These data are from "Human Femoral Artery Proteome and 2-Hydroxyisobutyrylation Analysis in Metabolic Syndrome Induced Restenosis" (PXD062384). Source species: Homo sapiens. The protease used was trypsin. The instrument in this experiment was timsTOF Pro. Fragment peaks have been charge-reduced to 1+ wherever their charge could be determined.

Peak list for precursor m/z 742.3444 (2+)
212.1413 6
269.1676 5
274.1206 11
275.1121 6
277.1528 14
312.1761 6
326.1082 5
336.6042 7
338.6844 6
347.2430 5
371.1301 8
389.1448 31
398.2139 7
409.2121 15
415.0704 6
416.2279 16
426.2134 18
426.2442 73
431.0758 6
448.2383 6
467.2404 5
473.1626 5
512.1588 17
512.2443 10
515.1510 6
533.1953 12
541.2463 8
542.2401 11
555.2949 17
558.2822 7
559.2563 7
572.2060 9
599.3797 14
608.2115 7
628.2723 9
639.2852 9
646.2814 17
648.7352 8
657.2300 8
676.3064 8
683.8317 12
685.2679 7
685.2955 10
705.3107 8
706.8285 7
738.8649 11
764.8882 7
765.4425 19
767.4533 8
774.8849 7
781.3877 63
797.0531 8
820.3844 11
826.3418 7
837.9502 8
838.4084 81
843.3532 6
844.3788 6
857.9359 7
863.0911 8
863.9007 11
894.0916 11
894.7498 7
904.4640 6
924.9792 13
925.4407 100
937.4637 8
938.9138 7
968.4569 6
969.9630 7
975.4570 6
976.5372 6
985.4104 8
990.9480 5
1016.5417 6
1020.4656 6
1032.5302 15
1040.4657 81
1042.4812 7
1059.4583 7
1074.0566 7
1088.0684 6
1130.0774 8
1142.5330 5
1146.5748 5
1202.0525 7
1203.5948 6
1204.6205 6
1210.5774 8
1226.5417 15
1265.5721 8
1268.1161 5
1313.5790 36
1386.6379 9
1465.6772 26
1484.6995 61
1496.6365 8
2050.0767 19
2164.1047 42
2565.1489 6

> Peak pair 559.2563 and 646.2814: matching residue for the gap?
The residue matching the gap of 87.0251 is serine (S), residue mass 87.0320.

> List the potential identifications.
GLSWDSGPEEPGPR (prob. 0.99)

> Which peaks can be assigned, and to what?
426.2442 y4; 555.2949 y5 +E; 781.3877 y7 +PE; 838.4084 y8 +G; 925.4407 y9 +S; 1040.4657 y10 +D; 1226.5417 y11 +W; 1313.5790 y12 +S; 559.2563 b5; 646.2814 b6 +S; 409.2121 y4-17; 820.3844 y8-18; 705.3107 y13-17^2+; 426.2134 b4-18; 541.2463 b5-18; 628.2723 b6-18; 685.2955 b7-18; 274.1206 SW internal; 389.1448 SWD internal

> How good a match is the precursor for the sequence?
Calculated m/z 742.3442 implies an error of +0.2 ppm.

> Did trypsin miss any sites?
Missed cleavages: none.

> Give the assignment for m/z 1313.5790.
The ion at m/z 1313.5790 is y12, corresponding to the last 12 residues (SWDSGPEEPGPR), charge 1+.